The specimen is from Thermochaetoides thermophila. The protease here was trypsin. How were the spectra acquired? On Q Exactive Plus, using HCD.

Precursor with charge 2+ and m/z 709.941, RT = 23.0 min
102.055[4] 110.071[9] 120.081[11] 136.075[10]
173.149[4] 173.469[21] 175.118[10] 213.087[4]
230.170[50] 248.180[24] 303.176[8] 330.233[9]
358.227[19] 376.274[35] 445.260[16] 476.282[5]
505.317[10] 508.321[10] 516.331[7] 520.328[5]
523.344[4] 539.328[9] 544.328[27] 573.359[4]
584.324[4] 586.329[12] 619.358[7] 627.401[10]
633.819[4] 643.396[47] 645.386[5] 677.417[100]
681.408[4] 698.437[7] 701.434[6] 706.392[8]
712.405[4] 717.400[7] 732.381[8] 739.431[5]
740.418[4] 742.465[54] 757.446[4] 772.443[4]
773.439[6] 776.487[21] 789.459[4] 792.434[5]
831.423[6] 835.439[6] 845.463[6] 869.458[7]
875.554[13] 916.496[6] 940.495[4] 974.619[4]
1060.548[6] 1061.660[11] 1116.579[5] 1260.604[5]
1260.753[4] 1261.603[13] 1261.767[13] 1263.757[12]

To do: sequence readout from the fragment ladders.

Taking the precursor at m/z 709.941 with its charge of 2+, we get a neutral mass of 1417.867 Da.

Beginning at water plus a proton (19.018), read the y ions from the C-terminus:
y1 376.274: +357.256 = K(+229.16)
y2 523.344: +147.070 = F
y4 677.417: +154.073 = possibly G + P (order not shown)
y5 776.487: +99.070 = V
y6 875.554: +99.067 = V
y7 974.619: +99.065 = V
y8 1061.660: +87.041 = S
From the end of the y ladder to the whole peptide (MH+): 357.21 = Q with the terminal +229.16

Reading the b ions from the N-terminus, with a proton (1.007) as the start:
b1 358.227: +357.220 = Q with the terminal +229.16
b2 445.260: +87.033 = S
b3 544.328: +99.068 = V
b4 643.396: +99.068 = V
b5 742.465: +99.069 = V

These singly charged ions give only part of the sequence: [TMT6plex]-QSVVV[154.073]FK[TMT6plex].

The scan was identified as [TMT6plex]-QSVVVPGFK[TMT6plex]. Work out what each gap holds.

Gap 154.073 -> PG (154.074)
Whole peptide: calculated 1417.870 Da, measured 1417.867.

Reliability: confident, 99%
Annotation:
376.274	y(1)
523.344	y(2)
677.417	y(4)
776.487	y(5)
875.554	y(6)
974.619	y(7)
1061.660	y(8)
358.227	b(1)
445.260	b(2)
544.328	b(3)
643.396	b(4)
742.465	b(5)
330.233	a(1)
516.331	a(3)
701.434	precursor-NH3^2
120.081	imm. F
230.170	intact tag